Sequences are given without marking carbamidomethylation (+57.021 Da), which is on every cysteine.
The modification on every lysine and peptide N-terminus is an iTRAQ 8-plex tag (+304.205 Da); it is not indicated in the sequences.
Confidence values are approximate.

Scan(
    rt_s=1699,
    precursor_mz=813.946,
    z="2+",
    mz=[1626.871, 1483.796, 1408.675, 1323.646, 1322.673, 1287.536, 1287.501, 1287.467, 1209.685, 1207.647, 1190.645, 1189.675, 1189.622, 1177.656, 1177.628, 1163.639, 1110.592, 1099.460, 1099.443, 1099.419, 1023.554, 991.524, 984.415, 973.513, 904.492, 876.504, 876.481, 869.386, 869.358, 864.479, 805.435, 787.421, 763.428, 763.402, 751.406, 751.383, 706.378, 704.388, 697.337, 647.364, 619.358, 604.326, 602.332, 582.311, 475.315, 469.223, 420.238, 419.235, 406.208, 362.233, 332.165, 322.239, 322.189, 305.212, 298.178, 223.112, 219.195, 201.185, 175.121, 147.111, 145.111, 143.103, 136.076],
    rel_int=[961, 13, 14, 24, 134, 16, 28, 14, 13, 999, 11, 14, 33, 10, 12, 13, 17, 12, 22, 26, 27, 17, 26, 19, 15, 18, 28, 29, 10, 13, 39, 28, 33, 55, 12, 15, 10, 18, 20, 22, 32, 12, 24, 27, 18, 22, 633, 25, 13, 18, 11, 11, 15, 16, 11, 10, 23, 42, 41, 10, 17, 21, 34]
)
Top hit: DPSFIGSPVTFR
Conf.: high, 99%
Calculated mass: 1625.8720 Da; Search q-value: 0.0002; Residues the ladder does not order: P8-T10
Ions assigned:
175.121  y1
298.178  PVT internal
305.212  intact tag
322.189  y2
406.208  y3-NH3
420.238  b1
602.332  y5-NH3
604.326  b3
619.358  y5
706.378  y6
751.383  b4
763.402  y7
805.435  parent-NH3 2+
864.479  b5
876.504  y8
1023.554  y9
1110.592  y10
1189.622  y11-H2O
1207.647  y11
1626.871  parent
Looks chimeric with: GIGDGTVSYGMDDGDDIYMR (3+), giving y3 469.223, b2 475.315, y4 582.311, b4 647.364, y5 697.337, b5 704.388, y7 869.386, y8 984.415, y11 1287.501

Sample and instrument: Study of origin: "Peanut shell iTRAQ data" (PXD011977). The biological source of the sample is Arachis hypogaea. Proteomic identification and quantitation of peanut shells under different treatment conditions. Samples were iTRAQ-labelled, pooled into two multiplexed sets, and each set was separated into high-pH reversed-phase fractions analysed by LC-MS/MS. Experimental condition: run type: fraction series; material: shell; extract: high-pH reversed-phase peptide fraction; itraq channels: mixed treatment conditions. Cleaved with trypsin. Run on TripleTOF 5600.